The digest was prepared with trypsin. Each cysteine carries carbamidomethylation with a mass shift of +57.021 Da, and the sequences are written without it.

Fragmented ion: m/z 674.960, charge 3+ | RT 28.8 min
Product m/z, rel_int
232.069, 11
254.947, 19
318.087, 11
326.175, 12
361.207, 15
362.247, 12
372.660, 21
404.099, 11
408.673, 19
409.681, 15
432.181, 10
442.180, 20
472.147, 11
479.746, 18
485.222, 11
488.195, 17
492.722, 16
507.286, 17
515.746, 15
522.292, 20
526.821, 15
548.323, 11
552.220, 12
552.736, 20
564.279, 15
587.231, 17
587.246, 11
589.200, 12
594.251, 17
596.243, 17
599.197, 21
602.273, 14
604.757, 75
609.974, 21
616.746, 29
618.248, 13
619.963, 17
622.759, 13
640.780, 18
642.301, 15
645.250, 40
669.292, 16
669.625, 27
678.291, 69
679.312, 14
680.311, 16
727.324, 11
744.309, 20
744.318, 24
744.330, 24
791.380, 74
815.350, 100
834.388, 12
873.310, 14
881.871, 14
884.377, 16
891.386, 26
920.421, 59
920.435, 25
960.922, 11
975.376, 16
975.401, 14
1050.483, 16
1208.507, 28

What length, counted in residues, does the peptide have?
A total of 16 residues.

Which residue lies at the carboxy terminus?
K, lysine.

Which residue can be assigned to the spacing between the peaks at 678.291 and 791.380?
Difference 113.089, in line with leucine or isoleucine (L/I) (residue mass 113.084).

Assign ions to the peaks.
361.21 y3 +VDK, 678.29 y6 +DSD, 791.38 y7 +L, 920.42 y8 +E, 1208.51 y10 +CQ, 604.76 y10 2+, 485.22 b3 +KIY[+79.9663], 645.25 b4 +C, 744.32 b5 +V, 372.66 b5 2+, 815.35 b6 +A, 975.38 b7 +C, 488.20 b7 2+, 552.22 b8 2+ +Q, 616.75 b9 2+ +E, 515.75 y9-H2O 2+, 596.24 y10-NH3 2+, 642.30 prec-H3PO4 3+

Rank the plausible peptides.
KIY[+79.9663]CVACQELDSDVDK, secure

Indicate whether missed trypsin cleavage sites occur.
The enzyme failed to cut after K1, giving a count of 1.

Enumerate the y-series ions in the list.
y3, y6, y7, y8 and y10.